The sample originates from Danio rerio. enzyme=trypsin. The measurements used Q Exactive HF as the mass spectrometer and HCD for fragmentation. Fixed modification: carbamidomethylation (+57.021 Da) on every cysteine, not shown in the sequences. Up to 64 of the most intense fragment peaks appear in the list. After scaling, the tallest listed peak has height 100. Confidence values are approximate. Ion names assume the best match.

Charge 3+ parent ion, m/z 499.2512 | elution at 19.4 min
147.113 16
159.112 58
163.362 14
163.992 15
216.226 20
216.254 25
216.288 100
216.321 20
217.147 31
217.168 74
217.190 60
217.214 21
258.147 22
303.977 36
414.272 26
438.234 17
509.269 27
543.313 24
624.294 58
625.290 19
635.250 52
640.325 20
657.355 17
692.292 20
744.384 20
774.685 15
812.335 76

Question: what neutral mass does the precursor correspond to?
1494.732 Da; that is (m/z − 1.00728) times 3.

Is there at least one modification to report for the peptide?
None to report.

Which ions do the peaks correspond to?
147.113: y1; 258.147: y2-NH3; 414.272: b4; 438.234: y3; 509.269: y4; 543.313: b5; 624.294: y5; 640.325: b6-NH3; 657.355: b6; 744.384: b7

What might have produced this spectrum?
KATIENSQDAYQK, probability 99%

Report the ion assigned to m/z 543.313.
m/z 543.313 is labelled b5, which refers to the first 5 residues (KATIE), charge 1+.

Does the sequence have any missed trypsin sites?
n = 1; after K1.

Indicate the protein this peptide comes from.
14-3-3 protein theta (ywhaqb, Q803M8), residues 139 to 151.